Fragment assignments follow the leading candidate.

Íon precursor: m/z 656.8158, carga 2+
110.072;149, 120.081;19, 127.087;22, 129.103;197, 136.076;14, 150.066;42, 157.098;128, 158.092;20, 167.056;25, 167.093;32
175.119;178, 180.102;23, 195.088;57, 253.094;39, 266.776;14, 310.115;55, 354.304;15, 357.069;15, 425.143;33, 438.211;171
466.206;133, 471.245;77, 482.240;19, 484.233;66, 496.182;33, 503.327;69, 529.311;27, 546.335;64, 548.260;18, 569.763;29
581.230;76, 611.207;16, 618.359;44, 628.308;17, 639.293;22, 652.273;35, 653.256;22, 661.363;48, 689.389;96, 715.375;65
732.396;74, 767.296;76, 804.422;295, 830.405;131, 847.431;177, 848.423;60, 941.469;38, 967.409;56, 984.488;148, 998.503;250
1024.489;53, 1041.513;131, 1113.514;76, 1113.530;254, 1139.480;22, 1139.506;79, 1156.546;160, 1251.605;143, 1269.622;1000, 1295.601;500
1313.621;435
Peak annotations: y1 at 175.12; y4 at 546.34; y5 at 661.36; y6 at 732.40; y7 at 847.43; y8 at 984.49; y9 at 1041.51; y10 at 1156.55; y11(2+) at 628.31; b2 at 157.10; b5 at 466.21; b6 at 581.23; b7 at 652.27; b8 at 767.30; b10 at 967.41; b11(2+) at 569.76; y1-17 at 158.09; y4-17 at 529.31; y6-17 at 715.38; y7-17 at 830.41; y8-17(2+) at 484.23; y9-17 at 1024.49; y10-17 at 1139.51; a2 at 129.10; a5 at 438.21; int(DGH) at 310.12; int(DGHD) at 425.14; imm H at 110.07
Best candidate: GVDGHDADSIK(+43.01)R - fairly high, 90%
Mods: carbamylation on K11 | Chemical formula: C52H85N19O21 | Mass error: +0.2 ppm | Explained intensity: 40% | Bonds covered: 10 of 11 | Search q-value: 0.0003 | Order not fixed by the main ion series: S9-I10

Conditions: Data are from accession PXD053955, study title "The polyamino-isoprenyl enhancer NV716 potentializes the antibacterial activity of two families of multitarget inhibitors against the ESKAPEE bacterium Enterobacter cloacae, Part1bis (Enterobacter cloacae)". Organism: Enterobacter cloacae. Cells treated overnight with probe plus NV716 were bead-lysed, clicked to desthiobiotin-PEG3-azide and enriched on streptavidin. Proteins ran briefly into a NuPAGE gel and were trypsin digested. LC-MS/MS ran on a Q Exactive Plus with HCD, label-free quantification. Conditions of this sample: strain: ATCC 23355; material: cell lysate; extract: streptavidin enrichment of click-labelled proteins. Proteolysis: trypsin. Which instrument? Q Exactive Plus. Peaks come from MaxQuant's processed lists, in which most multiply charged fragments are given as 1+.